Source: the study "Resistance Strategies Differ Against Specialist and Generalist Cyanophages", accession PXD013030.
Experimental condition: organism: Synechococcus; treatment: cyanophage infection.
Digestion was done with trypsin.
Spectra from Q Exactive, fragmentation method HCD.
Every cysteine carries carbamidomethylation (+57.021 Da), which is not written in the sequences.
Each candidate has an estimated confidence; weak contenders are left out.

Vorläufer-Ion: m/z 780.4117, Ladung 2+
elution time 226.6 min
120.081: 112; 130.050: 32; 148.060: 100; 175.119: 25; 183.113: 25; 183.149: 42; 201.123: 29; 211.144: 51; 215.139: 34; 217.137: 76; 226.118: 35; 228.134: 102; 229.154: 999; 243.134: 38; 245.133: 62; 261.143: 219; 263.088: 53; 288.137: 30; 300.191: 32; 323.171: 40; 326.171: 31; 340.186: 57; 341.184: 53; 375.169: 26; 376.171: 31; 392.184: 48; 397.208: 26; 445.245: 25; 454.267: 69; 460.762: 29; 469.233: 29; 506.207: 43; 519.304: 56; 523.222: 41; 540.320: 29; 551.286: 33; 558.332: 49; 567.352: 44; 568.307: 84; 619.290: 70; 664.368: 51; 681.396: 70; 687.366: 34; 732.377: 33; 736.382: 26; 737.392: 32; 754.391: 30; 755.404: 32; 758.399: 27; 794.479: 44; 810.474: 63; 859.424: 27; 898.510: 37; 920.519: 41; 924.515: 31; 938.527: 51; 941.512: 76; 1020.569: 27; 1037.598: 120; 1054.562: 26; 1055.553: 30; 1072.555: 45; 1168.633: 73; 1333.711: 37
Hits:
1) INPGSVILSGVMMLE [99%]
Modifications: none | Precursor mass error: -0.7 ppm | Backbone bonds with an ion: 10 of 14 | Termini: one end was not made by the enzyme
Annotation:
ion	m/z
y2	261.14
b11	1037.60
b2	228.13
y1	148.06
b6	568.31
b12	1168.63
b7	681.40
internal PGSVI	454.27
b7-17	664.37
b10	938.53
y3	392.18
internal PGSVIL	567.35
b8	794.48
y4	523.22
b10-18	920.52
y2-18	243.13
b6-17	551.29
internal SVI	300.19
y1-18	130.05
internal MML	376.17
internal GVM	288.14
b5	469.23
b11-17	1020.57
internal SGVM	375.17